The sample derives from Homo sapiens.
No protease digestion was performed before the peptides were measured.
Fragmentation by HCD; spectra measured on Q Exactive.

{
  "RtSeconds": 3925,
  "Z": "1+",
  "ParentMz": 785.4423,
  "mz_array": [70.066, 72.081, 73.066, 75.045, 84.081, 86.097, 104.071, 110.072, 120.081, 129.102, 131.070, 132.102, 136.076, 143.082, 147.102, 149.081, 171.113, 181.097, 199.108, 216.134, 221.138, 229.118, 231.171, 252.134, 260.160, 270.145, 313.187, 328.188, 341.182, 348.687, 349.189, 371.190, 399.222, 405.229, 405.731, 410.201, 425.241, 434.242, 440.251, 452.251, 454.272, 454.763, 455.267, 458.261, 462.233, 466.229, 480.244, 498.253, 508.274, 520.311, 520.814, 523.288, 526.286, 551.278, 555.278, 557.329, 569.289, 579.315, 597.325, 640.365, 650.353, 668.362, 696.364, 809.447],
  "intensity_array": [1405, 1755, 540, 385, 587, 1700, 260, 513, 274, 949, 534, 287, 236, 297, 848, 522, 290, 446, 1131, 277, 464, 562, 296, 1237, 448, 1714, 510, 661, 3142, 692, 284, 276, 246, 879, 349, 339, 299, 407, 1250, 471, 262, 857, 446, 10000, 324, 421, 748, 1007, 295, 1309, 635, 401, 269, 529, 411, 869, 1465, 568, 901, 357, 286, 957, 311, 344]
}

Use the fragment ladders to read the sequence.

Converting the precursor at m/z 785.4423 (1+) to neutral mass gives 784.435 Da.

Here is the y series, read from the C-terminus and starting from water plus a proton (19.018):
y 260.160: +241.142 = a gap that may be L/I + Q (this step gives no order)
y 458.261: +198.101 = a gap that may be P + T (this step gives no order)
y 557.329: +99.068 = V
What remains between the final y ion and the whole peptide (MH+)? 228.11 = a gap that may be D + L/I, or E + V (this step gives no order)

With a proton (1.007) as the starting point, the b ladder from the N-terminus reads:
b2 229.118: +228.111 = a gap that may be D + L/I, or E + V, or M + P (this step gives no order)
b3 328.188: +99.070 = V
b4 425.241: +97.053 = P
b5 526.286: +101.045 = T
b6 597.325: +71.039 = A
b7 668.362: +71.037 = A
Spacing between the final b ion and MH+ minus water: 99.07 = V

Together the steps give <228.111>VPTAAV, with each open stretch written as its mass.

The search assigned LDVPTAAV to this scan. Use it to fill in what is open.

LD weighs 228.111, for the gap of 228.111.
Peptide mass: 784.433 Da (calculated).

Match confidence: high
Labelled peaks:
458.261: y5
341.182: int(PTAA)
72.081: V immonium
270.145: int(PTA)
86.097: L/I immonium
70.066: P immonium
440.251: y5-18
252.134: int(PTA-18)
199.108: int(PT)
668.362: b7
597.325: b6
557.329: y6
328.188: b3
579.315: b6-18
229.118: b2
260.160: y3
181.097: int(PT-18)
640.365: a7
425.241: b4
143.082: int(AA)
508.274: b5-18
171.113: y2-18
650.353: b7-18
526.286: b5